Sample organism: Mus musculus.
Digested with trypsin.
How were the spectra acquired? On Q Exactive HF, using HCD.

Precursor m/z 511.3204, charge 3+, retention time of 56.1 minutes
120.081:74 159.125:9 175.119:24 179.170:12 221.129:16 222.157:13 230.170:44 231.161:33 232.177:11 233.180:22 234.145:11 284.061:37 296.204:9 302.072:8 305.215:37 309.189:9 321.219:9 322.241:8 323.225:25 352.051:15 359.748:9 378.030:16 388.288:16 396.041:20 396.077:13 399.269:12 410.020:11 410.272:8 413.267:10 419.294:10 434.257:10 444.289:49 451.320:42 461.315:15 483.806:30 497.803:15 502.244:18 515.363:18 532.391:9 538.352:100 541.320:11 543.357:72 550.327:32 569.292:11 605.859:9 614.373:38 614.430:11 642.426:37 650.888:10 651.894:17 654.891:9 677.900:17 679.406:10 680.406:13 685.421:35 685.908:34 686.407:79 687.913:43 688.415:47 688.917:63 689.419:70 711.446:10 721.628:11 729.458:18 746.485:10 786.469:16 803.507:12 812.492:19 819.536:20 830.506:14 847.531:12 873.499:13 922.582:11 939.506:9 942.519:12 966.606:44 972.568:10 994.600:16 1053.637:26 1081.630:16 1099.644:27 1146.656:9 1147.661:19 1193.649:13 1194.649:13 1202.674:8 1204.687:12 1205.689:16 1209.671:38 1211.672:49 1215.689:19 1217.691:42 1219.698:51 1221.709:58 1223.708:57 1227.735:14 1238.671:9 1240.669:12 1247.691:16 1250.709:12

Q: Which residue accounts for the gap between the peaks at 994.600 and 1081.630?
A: Delta = 87.030; match: serine (S) (residue mass 87.032).

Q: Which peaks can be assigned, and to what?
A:
451.320,y1 +K[TMTpro]
538.352,y2 +S
685.421,y3 +F
786.469,y4 +T
873.499,y5 +S
972.568,y6 +V
461.315,b1 +[TMTpro]-R
231.161,b1^2
746.485,b4 +VVS
847.531,b5 +T
994.600,b6 +F
497.803,b6^2
1081.630,b7 +S
541.320,b7^2
543.357,b2-NH3
642.426,b3-NH3
729.458,b4-NH3
830.506,b5-NH3
532.391,a2
819.536,a5
966.606,a6
1053.637,a7
120.081,Imm-F
305.215,cleaved tag

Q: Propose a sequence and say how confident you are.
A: [TMTpro]-RVVSTFSK[TMTpro] (0.99)

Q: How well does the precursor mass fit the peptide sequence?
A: m/z calculated: 511.3199. Resulting error: +1.0 ppm.

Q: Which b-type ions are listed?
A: b1, b4, b5, b6 and b7.

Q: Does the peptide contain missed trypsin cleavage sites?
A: 1, namely after R1.